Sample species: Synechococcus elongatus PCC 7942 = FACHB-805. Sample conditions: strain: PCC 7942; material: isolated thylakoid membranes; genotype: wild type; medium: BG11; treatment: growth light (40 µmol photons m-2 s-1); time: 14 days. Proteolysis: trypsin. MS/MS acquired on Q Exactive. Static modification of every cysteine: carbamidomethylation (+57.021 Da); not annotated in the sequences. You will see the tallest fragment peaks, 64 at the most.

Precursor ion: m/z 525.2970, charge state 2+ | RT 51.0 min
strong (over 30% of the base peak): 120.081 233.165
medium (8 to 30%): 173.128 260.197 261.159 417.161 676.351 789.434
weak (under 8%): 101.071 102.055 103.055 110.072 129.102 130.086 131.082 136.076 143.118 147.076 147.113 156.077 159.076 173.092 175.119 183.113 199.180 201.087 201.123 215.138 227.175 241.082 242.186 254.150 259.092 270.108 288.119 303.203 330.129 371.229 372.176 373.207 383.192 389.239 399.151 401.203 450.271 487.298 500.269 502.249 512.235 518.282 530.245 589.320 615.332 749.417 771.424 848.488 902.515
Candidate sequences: {"FLLSAEELK": "very high"}
Mods: none; Elemental formula: C49H80N10O15; Calculated mass: 1048.5805 Da; Share of listed intensity explained: 88%; Bonds covered: 8 of 8; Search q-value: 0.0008; Observed mass: 1048.579 Da
Labelled peaks:
- 102.055: immonium E
- 120.081: immonium F
- 129.102: y1-H2O
- 130.086: y1-NH3
- 131.082: int. SA-CO
- 147.113: y1
- 159.076: int. SA
- 173.092: int. AE-CO
- 173.128: int. LS-CO
- 183.113: int. LS-H2O
- 199.180: int. LL-CO
- 201.087: int. AE
- 201.123: int. LS
- 227.175: int. LL
- 233.165: a2
- 241.082: int. EE-H2O
- 242.186: y2-H2O
- 259.092: int. EE
- 260.197: y2
- 261.159: b2
- 270.108: int. SAE-H2O
- 288.119: int. SAE
- 330.129: int. AEE
- 371.229: y3-H2O
- 372.176: int. EEL
- 389.239: y3
- 401.203: int. LSAE
- 417.161: int. SAEE
- 500.269: y4-H2O
- 518.282: y4
- 589.320: y5
- 676.351: y6
- 771.424: y7-H2O
- 789.434: y7
- 902.515: y8